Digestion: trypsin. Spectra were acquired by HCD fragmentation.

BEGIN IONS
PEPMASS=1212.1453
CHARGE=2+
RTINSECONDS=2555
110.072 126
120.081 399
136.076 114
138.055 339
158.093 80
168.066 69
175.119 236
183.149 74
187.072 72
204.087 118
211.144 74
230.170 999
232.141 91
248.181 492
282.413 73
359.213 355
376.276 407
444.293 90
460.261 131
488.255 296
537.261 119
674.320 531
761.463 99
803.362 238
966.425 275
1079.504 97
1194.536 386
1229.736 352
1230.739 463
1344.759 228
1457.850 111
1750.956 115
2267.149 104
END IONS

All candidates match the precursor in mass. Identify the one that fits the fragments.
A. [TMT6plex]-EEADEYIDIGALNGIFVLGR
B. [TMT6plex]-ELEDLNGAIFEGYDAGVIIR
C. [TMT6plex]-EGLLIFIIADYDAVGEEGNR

Option: A; peptide: [TMT6plex]-EEADEYIDIGALNGIFVLGR. The counts of b and y ions that match are 14 for A, 2 for B and 2 for C.

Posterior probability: 99%
Identified fragments: {"imm F": 120.081, "imm Y": 136.076, "y1-NH3": 158.093, "y1": 175.119, "internal AD": 187.072, "intact tag": 230.170, "y2": 232.141, "b1": 359.213, "y4": 444.293, "a2": 460.261, "b2": 488.255, "b4": 674.320, "y7": 761.463, "b5": 803.362, "b6": 966.425, "b7": 1079.504, "b8": 1194.536, "y12": 1229.736, "y12 M+1": 1230.739, "y13": 1344.759, "y14": 1457.850}